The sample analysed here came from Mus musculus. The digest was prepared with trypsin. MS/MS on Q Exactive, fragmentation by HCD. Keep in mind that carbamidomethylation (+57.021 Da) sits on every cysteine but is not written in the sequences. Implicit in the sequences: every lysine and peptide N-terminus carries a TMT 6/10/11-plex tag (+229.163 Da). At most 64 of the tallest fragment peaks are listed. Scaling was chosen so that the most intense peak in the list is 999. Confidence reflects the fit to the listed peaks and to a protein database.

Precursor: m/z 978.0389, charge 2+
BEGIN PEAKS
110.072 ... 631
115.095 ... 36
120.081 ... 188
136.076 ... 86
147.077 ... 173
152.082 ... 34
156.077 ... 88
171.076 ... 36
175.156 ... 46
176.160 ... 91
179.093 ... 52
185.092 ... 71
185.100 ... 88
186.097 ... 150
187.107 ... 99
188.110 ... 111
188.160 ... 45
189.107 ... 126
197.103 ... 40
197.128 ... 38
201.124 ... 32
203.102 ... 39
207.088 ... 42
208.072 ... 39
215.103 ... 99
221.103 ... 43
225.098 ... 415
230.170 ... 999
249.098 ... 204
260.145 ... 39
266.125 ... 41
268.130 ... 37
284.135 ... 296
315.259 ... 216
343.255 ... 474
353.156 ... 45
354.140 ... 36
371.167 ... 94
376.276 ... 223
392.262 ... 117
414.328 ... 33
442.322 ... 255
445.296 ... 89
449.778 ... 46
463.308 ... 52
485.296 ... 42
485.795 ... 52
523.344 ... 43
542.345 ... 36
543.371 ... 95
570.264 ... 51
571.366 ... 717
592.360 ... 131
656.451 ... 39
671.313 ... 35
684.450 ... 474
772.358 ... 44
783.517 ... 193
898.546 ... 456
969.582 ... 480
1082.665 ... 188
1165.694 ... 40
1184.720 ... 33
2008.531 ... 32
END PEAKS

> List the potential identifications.
IVEIVDAITTTAQSHQ (almost certain, 99%)

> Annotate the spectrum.
y1 = 147.077 | y2 = 284.135 | y3 = 371.167 | y5 = 570.264 | y6 = 671.313 | y7 = 772.358 | b1 = 343.255 | b2 = 442.322 | b3 = 571.366 | b4 = 684.450 | b5 = 783.517 | b6 = 898.546 | b7 = 969.582 | b8 = 1082.665 | y2-H2O = 266.125 | y3-H2O = 353.156 | y3-NH3 = 354.140 | b9-H2O = 1165.694 | a1 = 315.259 | a2 = 414.328 | a3 = 543.371 | a4 = 656.451 | TT-H2O internal = 185.092 | VD-CO internal = 187.107 | SH-CO internal = 197.103 | TT internal = 203.102 | SH-H2O internal = 207.088 | VD internal = 215.103 | SH internal = 225.098 | immonium H = 110.072 | cleaved tag = 230.170

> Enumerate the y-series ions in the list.
y1, y2, y3, y5, y6 and y7.

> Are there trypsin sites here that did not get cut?
No, none.

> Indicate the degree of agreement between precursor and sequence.
The m/z calculates to 978.0360, so the error is +3.0 ppm.